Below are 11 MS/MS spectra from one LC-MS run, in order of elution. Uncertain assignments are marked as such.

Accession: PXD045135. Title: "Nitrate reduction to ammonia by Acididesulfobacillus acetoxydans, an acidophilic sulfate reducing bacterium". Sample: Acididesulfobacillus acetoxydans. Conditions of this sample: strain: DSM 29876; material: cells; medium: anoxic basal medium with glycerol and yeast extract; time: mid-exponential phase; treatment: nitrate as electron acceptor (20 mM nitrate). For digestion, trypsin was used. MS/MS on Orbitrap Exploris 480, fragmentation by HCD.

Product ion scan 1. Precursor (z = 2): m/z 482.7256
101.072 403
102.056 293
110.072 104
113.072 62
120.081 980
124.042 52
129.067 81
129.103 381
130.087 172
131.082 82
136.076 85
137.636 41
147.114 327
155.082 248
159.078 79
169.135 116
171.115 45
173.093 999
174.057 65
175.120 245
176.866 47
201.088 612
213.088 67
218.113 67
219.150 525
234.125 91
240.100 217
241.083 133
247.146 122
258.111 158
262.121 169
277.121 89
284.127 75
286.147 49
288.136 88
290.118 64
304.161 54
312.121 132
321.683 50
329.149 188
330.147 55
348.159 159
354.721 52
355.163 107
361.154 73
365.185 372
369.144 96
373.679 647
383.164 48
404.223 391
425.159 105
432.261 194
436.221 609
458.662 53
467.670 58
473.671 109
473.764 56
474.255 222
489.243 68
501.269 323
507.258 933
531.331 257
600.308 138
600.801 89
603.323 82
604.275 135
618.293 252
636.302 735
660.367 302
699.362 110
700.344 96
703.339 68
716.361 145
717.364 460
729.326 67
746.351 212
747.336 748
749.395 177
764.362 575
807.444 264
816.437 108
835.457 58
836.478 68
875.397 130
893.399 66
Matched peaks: 147.114 is y1, 365.185 is y2, 436.221 is y3, 507.258 is y4, 636.302 is y5, 764.362 is y6, 893.399 is y7, 201.088 is b2, 329.149 is b3, 129.103 is y1-H2O, 130.087 is y1-NH3, 348.159 is y2-NH3, 618.293 is y5-H2O, 746.351 is y6-H2O, 747.336 is y6-NH3, 373.679 is y6-H2O²⁺, 875.397 is y7-H2O, 312.121 is b3-NH3, 173.093 is a2, 240.100 is int EQ-H2O, 258.111 is int EQ, 361.154 is int AAW(diox), 101.072 is imm(Q), 102.056 is imm(E)
Ranked matches:
- AEQEAAW(diox)K (strong)
Calculated mass: 963.4298 Da | Cleavages seen: 7 of 7 | From protein: Bacterial extracellular solute-binding protein (DEACI_1310, A0A8S0XVX2) | Residues: 330-337

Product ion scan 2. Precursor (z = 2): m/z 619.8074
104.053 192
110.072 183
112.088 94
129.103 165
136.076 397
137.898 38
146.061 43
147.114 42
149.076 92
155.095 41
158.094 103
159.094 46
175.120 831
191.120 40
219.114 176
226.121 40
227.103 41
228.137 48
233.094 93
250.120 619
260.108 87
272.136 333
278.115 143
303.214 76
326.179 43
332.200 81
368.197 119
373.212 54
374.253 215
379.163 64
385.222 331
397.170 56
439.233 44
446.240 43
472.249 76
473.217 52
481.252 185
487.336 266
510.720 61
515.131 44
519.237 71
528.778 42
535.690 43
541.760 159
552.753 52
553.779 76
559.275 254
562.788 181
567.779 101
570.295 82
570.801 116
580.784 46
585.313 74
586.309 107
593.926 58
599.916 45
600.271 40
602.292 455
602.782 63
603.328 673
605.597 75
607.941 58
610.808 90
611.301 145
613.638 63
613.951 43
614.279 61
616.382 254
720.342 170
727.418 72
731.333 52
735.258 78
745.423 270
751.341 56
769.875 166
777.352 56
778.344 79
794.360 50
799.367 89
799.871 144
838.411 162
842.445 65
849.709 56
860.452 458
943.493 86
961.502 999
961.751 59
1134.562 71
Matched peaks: 175.120 is y1, 303.214 is y2, 374.253 is y3, 487.336 is y4, 616.382 is y5, 745.423 is y6, 373.212 is y6²⁺, 860.452 is y7, 961.502 is y8, 481.252 is y8²⁺, 562.788 is y9²⁺, 278.115 is b2, 379.163 is b3, 158.094 is y1-NH3, 727.418 is y6-H2O, 842.445 is y7-H2O, 943.493 is y8-H2O, 472.249 is y8-H2O²⁺, 553.779 is y9-H2O²⁺, 260.108 is b2-H2O, 735.258 is b6-NH3, 250.120 is a2, 610.808 is precursor-H2O²⁺, 611.301 is precursor-NH3²⁺, 112.088 is imm(R-NH3), 136.076 is imm(Y)
Ranked matches:
- NYTDEELAKR (very strong)
Calculated mass: 1237.5939 Da | Cleavages seen: 9 of 9 | From protein: Formate--tetrahydrofolate ligase (fhs, A0A8S0VVP6) | Residues: 161-170

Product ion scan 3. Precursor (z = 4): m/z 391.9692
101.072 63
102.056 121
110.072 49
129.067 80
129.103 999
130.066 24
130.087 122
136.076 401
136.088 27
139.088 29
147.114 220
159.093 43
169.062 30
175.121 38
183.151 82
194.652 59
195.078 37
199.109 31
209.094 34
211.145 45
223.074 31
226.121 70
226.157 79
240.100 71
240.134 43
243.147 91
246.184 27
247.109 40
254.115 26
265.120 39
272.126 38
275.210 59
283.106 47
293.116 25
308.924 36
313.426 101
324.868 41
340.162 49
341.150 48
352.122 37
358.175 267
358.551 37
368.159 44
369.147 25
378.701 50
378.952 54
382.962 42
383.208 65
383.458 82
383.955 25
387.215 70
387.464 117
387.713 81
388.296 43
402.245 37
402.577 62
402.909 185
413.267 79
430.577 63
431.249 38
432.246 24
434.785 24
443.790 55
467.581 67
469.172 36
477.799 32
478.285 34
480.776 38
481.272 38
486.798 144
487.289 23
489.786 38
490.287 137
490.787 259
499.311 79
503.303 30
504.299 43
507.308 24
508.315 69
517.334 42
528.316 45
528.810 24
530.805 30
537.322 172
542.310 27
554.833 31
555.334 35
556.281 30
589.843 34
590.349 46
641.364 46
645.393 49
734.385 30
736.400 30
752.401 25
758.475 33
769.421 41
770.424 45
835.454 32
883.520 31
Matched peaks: 147.114 is y1, 275.210 is y2, 388.296 is y3, 194.652 is y3²⁺, 517.334 is y4, 645.393 is y5, 758.475 is y6, 443.790 is y7²⁺, 508.315 is y8²⁺, 589.843 is y9²⁺, 129.103 is y1-H2O, 130.087 is y1-NH3, 434.785 is y7-H2O²⁺, 499.311 is y8-H2O²⁺, 240.100 is b2-NH3, 368.159 is b3-H2O, 369.147 is b3-NH3, 101.072 is a1, 358.175 is a3, 387.215 is precursor-H2O⁴⁺, 387.464 is precursor-NH3⁴⁺, 102.056 is imm(E), 136.076 is imm(Y), 387.713 is precursor-NH3⁴⁺ 13C, 590.349 is y9²⁺ 13C
Ranked matches:
- QQEYEKLQEIKK as its M+1 isotope (very strong)
Calculated mass: 1562.8304 Da | Cleavages seen: 9 of 11 | From protein: 4Fe4S-binding SPASM domain protein (DEACI_2036, A0A8S0WGU8) | Residues: 35-46

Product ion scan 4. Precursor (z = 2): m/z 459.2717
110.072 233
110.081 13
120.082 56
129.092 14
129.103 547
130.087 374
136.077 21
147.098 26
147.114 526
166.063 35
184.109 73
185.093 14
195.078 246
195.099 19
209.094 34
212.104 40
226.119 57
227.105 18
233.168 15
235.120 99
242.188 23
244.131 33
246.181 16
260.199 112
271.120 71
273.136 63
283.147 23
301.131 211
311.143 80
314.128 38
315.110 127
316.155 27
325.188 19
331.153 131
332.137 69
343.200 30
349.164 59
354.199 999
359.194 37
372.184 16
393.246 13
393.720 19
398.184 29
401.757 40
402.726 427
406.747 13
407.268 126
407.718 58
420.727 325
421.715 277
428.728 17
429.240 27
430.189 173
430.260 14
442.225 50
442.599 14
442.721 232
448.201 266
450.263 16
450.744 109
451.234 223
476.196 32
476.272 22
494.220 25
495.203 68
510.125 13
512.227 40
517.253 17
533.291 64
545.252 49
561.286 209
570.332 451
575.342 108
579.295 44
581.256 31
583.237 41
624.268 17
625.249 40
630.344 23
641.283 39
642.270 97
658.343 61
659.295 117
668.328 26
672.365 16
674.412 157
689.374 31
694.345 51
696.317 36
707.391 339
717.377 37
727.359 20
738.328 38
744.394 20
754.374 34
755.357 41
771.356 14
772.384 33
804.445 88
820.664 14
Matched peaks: 147.114 is y1, 246.181 is y2, 476.272 is y4, 575.342 is y5, 674.412 is y6, 401.757 is y7²⁺, 244.131 is b2, 343.200 is b3, 672.365 is b6, 129.103 is y1-H2O, 130.087 is y1-NH3, 393.246 is y7-NH3²⁺, 226.119 is b2-H2O, 227.105 is b2-NH3, 325.188 is b3-H2O, 450.263 is precursor-H2O²⁺
Ranked matches:
- DKVVETVK (moderate)

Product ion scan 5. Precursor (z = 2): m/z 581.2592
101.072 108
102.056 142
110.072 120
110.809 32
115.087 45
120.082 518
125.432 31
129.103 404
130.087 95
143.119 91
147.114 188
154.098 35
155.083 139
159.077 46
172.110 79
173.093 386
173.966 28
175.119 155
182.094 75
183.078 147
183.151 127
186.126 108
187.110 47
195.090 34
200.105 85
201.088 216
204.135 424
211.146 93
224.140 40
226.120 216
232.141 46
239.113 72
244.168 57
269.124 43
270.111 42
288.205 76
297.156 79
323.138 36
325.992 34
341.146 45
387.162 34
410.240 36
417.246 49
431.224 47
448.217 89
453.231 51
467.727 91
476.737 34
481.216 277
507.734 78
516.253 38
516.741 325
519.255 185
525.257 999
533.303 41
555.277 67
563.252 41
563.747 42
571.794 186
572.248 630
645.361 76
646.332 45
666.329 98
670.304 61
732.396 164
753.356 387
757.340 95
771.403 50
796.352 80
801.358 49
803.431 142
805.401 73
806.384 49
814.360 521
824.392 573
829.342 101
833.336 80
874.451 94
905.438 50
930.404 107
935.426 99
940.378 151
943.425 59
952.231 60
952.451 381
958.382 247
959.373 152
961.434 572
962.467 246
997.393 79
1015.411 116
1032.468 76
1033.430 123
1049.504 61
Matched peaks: 147.114 is y1, 204.135 is y2, 533.303 is y5, 670.304 is y6, 757.340 is y7, 814.360 is y8, 961.434 is y9, 481.216 is y9²⁺, 1032.468 is y10, 516.741 is y10²⁺, 201.088 is b2, 829.342 is b8, 958.382 is b9, 1015.411 is b10, 129.103 is y1-H2O, 130.087 is y1-NH3, 186.126 is y2-H2O, 187.110 is y2-NH3, 796.352 is y8-H2O, 943.425 is y9-H2O, 507.734 is y10-H2O²⁺, 183.078 is b2-H2O, 387.162 is b4-H2O, 940.378 is b9-H2O, 997.393 is b10-H2O, 102.056 is a1, 173.093 is a2, 572.248 is precursor-H2O²⁺, 120.082 is imm(F)
Ranked matches:
- EAFGSDSLEGK with a sodium ion in place of a proton (+21.982 Da); the site is not settled (strong)
From protein: Leucine dehydrogenase (DEACI_2530, A0A8S0WGR4) | Residues: 164-174

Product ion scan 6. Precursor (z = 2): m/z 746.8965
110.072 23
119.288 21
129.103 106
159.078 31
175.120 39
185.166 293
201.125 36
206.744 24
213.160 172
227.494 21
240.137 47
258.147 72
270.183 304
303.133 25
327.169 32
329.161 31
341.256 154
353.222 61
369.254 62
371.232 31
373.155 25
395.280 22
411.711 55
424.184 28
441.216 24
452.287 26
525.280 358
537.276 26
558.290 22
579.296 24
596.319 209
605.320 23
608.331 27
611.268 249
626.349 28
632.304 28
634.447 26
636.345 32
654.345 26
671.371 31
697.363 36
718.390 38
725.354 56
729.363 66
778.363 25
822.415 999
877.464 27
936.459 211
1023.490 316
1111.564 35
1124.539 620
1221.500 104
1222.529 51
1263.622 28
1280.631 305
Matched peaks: 175.120 is y1, 329.161 is y3, 525.280 is y5, 596.319 is y6, 822.415 is y8, 411.711 is y8²⁺, 936.459 is y9, 1023.490 is y10, 1124.539 is y11, 1280.631 is y13, 697.363 is y14²⁺, 213.160 is b2, 270.183 is b3, 369.254 is b4, 671.371 is b7, 579.296 is y6-NH3, 632.304 is y13-NH3²⁺, 452.287 is b5-H2O, 654.345 is b7-NH3, 185.166 is a2, 341.256 is a4, 201.125 is int VT, 240.137 is int GVT-H2O, 258.147 is int GVT, 303.133 is int TSN, 371.232 is int IGVT
Ranked matches:
- VIGVTSNPEAPVN(-nh3)GR (moderate)

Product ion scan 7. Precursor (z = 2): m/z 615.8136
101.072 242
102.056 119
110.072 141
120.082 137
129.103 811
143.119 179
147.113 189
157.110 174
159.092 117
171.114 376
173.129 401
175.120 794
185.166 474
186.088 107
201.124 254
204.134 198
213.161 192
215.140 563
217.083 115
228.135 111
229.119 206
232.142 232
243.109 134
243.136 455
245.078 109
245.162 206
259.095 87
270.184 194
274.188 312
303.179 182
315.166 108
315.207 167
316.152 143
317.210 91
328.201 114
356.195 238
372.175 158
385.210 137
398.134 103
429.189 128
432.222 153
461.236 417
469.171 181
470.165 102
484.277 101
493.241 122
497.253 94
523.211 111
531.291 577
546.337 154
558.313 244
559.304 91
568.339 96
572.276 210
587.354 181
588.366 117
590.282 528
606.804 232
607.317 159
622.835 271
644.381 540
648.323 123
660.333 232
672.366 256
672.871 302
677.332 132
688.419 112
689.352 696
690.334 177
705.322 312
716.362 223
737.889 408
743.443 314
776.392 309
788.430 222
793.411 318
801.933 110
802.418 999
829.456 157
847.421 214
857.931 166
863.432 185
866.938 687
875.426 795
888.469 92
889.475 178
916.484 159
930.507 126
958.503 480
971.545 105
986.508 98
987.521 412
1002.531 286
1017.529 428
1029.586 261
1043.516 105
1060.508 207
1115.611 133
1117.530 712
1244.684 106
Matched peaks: 147.113 is y1, 204.134 is y2, 461.236 is y5, 590.282 is y6, 689.352 is y7, 875.426 is y8, 1060.508 is y10, 1117.530 is y11, 171.114 is b2, 228.135 is b3, 356.195 is b4, 129.103 is y1-H2O, 315.166 is y3-H2O, 316.152 is y3-NH3, 572.276 is y6-H2O, 493.241 is y9-H2O²⁺, 143.119 is a2, 328.201 is a4, 606.804 is precursor-H2O²⁺, 243.109 is int GGQ, 429.189 is int GGQW, 101.072 is imm(Q), 102.056 is imm(E), 159.092 is imm(W)
Ranked matches:
- IGGQWVEGAEGK (very strong)
Calculated mass: 1229.6041 Da | Cleavages seen: 9 of 11 | From protein: Aldehyde dehydrogenase B (DEACI_0771, A0A8S0WW96) | Residues: 13-24

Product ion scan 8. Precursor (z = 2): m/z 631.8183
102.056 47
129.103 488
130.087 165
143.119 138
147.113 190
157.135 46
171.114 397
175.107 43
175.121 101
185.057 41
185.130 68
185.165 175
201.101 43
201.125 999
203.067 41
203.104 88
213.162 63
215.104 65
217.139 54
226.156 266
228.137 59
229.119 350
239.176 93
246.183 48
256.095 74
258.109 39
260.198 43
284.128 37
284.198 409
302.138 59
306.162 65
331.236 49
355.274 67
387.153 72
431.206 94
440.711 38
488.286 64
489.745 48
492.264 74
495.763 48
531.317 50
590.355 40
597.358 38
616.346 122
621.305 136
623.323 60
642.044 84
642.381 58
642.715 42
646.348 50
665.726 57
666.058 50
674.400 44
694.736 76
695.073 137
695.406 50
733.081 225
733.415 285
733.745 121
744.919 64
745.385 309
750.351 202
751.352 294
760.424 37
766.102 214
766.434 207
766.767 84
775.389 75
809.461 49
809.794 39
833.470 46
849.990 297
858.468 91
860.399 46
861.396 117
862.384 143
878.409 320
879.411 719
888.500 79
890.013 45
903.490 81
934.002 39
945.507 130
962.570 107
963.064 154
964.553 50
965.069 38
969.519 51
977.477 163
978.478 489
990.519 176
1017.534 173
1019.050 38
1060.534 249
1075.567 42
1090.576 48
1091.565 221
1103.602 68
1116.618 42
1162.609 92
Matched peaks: 175.121 is y1, 488.286 is y4, 616.346 is y5, 745.385 is y6, 858.468 is y7, 945.507 is y8, 1060.534 is y9, 203.104 is b2, 387.153 is b4-H2O, 175.107 is a2, 102.056 is imm(E)
Ranked matches:
- TTDSIEQAIER (strong)
Calculated mass: 1261.6150 Da | Cleavages seen: 7 of 10 | From protein: 6,7-dimethyl-8-ribityllumazine synthase (ribH, A0A8S0WZ77) | Residues: 117-127

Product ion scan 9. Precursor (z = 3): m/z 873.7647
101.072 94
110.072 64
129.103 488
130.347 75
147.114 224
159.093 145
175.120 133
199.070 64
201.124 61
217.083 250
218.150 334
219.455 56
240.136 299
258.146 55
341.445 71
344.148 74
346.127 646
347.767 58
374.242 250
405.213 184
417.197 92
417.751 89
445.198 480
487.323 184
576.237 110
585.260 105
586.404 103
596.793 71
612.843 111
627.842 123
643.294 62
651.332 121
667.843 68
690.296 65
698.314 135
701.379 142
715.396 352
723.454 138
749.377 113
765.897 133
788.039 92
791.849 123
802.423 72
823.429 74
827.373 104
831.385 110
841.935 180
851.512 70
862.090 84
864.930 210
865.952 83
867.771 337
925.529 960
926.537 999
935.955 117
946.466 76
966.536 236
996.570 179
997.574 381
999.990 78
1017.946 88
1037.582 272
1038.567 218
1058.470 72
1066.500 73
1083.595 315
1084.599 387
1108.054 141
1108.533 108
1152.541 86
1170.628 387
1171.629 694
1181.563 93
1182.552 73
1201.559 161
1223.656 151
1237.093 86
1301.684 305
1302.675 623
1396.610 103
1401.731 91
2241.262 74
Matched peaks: 147.114 is y1, 218.150 is y2, 374.242 is y4, 487.323 is y5, 586.404 is y6, 723.454 is y7, 851.512 is y8, 966.536 is y9, 1037.582 is y10, 1223.656 is y11, 935.955 is y17²⁺, 999.990 is y18²⁺, 1181.563 is y21²⁺, 258.146 is b2, 405.213 is b3, 749.377 is b6, 1396.610 is b12, 791.849 is b13²⁺, 827.373 is b14²⁺, 1201.559 is b21²⁺, 1237.093 is b22²⁺, 129.103 is y1-H2O, 201.124 is y2-NH3, 417.751 is y8-NH3²⁺, 667.843 is y12-NH3²⁺, 240.136 is b2-H2O, 690.296 is b12-NH3²⁺, 1058.470 is b18-NH3²⁺, 101.072 is imm(Q), 110.072 is imm(H), 159.093 is imm(W)
Ranked matches:
- EKFSEKN(deam)ESGMQWADQHVIGVAK (moderate)
- EKFSEKNESGMQ(deam)WADQHVIGVAK (very weak)
Localization is not certain.
From protein: Ferritin- like diiron domain protein (DEACI_0288, A0A8S0WDX7) | Residues: 30-52

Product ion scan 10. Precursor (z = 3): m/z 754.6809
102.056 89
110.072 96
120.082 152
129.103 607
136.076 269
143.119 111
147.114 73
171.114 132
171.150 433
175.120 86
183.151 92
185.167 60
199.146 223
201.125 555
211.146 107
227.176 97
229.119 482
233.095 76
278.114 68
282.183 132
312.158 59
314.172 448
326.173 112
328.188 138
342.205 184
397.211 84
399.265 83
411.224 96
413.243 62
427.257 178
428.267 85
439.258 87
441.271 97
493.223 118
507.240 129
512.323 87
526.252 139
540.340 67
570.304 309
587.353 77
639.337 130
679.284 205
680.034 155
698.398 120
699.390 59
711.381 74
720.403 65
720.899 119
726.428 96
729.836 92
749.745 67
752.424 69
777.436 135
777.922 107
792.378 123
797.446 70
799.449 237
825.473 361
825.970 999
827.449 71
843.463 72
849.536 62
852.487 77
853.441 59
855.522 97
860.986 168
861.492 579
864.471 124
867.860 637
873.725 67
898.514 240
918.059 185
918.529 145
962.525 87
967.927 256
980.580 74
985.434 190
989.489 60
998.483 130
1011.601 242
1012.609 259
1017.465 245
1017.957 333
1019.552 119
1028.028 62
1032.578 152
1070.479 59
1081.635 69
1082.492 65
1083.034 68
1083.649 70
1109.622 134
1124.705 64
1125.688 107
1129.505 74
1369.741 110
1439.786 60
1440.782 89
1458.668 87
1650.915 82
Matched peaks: 175.120 is y1, 507.240 is y4, 679.284 is y6, 792.378 is y7, 867.860 is y15²⁺, 967.927 is y17²⁺, 1017.465 is y18²⁺, 229.119 is b2, 328.188 is b3, 411.224 is b4-H2O, 201.125 is a2, 102.056 is imm(E), 136.076 is imm(Y)
Ranked matches:
- VEVTVPEEYMGDVIGDMNSR with a sodium ion in place of a proton (+21.982 Da); the site is not settled (weak)

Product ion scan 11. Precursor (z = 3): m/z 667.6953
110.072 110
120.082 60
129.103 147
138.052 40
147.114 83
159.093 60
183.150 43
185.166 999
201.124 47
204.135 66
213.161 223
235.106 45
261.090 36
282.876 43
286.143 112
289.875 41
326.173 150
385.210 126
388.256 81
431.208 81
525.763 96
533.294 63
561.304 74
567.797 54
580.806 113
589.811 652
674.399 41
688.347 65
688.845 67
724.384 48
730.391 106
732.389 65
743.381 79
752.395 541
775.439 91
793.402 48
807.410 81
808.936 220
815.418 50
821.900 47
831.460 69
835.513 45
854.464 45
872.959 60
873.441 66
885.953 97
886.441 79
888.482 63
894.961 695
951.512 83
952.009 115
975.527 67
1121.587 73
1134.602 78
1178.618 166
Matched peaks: none made
Ranked matches: unidentified